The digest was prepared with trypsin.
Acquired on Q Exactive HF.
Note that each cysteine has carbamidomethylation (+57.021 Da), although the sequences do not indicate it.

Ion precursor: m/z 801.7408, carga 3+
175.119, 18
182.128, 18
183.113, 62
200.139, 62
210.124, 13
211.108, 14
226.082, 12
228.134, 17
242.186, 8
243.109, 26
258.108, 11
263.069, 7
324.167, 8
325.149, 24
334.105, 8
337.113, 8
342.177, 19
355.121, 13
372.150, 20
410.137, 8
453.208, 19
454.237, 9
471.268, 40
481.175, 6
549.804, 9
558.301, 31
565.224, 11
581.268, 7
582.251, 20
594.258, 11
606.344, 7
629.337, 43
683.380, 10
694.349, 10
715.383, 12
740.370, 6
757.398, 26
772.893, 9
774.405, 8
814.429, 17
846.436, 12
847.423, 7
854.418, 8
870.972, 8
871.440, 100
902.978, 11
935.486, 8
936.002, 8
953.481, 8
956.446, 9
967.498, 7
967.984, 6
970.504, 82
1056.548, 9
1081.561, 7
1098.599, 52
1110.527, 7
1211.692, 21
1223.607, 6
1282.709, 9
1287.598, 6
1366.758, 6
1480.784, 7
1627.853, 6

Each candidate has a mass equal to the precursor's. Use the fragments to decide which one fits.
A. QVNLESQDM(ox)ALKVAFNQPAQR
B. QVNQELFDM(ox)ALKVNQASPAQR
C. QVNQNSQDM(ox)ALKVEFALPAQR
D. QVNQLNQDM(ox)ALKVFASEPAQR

(B)
Matches among the b and y ions: 4 for A, 19 for B, 5 for C and 5 for D.

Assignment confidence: 0.99
Annotation:
mz,ion
175.119,y1
200.139,a2
210.124,b2-H2O
211.108,b2-NH3
228.134,b2
242.186,internal LK
243.109,internal NQ
258.108,internal QE
263.069,internal DM(ox)
324.167,b3-H2O
325.149,b3-NH3
334.105,internal DM(ox)A
342.177,b3
372.150,internal NQE
410.137,internal FDM(ox)
453.208,b4-NH3
454.237,y4-NH3
471.268,y4
481.175,internal FDM(ox)A
549.804,y10++
558.301,y5
581.268,b5-H2O
582.251,b5-NH3
606.344,y11++
629.337,y6
683.380,y13-CH4SO++
694.349,b6-H2O
715.383,y13++
740.370,y7-NH3
757.398,y7
772.893,y14++
814.429,y15-CH4SO++
846.436,y15++
854.418,y8-NH3
870.972,y16-CH4SO++
871.440,y8
902.978,y16++
953.481,y9-NH3
956.446,b8-H2O
967.498,y17++
970.504,y9
1081.561,y10-NH3
1098.599,y10
1211.692,y11
1282.709,y12
1287.598,b11-H2O
1480.784,y14-CH4SO
1627.853,y15-CH4SO